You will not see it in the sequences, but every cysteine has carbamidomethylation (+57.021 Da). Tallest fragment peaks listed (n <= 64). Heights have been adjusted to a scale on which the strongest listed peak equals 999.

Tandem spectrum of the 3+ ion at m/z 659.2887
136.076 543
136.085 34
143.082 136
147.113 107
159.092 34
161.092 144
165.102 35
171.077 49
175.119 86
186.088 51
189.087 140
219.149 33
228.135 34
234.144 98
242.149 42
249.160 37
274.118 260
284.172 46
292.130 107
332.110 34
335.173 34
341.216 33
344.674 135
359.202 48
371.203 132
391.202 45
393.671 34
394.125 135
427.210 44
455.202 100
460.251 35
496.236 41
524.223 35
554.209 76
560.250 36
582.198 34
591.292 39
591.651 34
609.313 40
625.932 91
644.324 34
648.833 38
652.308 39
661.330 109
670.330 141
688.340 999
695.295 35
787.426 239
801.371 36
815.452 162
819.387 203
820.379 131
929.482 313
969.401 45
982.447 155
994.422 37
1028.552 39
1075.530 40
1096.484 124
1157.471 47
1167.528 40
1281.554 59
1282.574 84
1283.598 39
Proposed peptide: STDDYINANYMPGYHSK - 0.99
Formula: C86H122N22O30S; Mass error: +1.3 ppm; Explained intensity: 58%; Source protein: Receptor-type tyrosine-protein phosphatase eta (PTPRJ, Q12913); Location: 1090-1106; Measured neutral mass: 1974.844 Da
Fragment matches:
| m/z | ion |
|---|---|
| 136.076 | Y immonium |
| 147.113 | y1 |
| 161.092 | a2 |
| 171.077 | b2-18 |
| 186.088 | int(NA) |
| 189.087 | b2 |
| 228.135 | int(IN) |
| 234.144 | y2 |
| 332.110 | int(TDD) |
| 344.674 | y6(2+) |
| 371.203 | y3 |
| 394.125 | int(DDY) |
| 455.202 | int(PGYH) |
| 554.209 | a5 |
| 582.198 | b5 |
| 591.292 | y5 |
| 670.330 | y6-18 |
| 688.340 | y6 |
| 695.295 | b6 |
| 801.371 | y7-18 |
| 819.387 | y7 |
| 982.447 | y8 |
| 994.422 | b9 |
| 1096.484 | y9 |
| 1157.471 | b10 |
| 1167.528 | y10 |
| 1281.554 | y11 |

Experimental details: The biological material was derived from Homo sapiens. Recorded for this sample: material: peripheral blood mononuclear cell nuclear extract; treatment: none (nuclear proteome); extract: nuclear extract, FASP digest; method: label-free, SAX fractionation; fraction: SAX pH 6. Fragmentation = HCD.